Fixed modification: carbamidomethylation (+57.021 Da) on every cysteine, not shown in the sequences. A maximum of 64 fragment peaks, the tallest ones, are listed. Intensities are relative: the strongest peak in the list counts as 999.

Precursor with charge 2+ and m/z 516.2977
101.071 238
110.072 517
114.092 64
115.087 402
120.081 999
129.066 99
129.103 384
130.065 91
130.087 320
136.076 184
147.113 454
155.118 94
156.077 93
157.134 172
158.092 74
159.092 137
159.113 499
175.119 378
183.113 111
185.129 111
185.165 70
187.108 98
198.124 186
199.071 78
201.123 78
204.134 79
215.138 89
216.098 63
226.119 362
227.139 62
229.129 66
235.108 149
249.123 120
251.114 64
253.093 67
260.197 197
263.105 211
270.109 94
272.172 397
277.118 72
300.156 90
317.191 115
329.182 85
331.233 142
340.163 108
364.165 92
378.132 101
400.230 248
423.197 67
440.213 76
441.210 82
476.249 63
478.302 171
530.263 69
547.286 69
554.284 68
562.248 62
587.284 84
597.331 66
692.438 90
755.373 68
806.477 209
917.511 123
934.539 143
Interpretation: PQNTLFAIK (0.99)
Modifications: none | Elemental formula: C48H78N12O13 | Calculated monoisotopic mass: 1030.5811 Da | Explained intensity: 43% | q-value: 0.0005 | Measured neutral mass: 1030.581 Da | Specificity: one end was not made by the enzyme
Interpreted peaks: imm. Q = 101.071, imm. F = 120.081, y1-H2O = 129.103, y1-NH3 = 130.087, y1 = 147.113, a2 = 198.124, b2 = 226.119, y2 = 260.197, internal NTL = 329.182, y3 = 331.233, b3 = 340.163, b4-H2O = 423.197, b4 = 441.210, internal NTLF = 476.249, y4 = 478.302, y6 = 692.438, b7-NH3 = 755.373, y7 = 806.477, y8-NH3 = 917.511, y8 = 934.539

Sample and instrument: The proteins were cleaved with trypsin. Spectra were acquired by HCD fragmentation; the instrument was Q Exactive HF.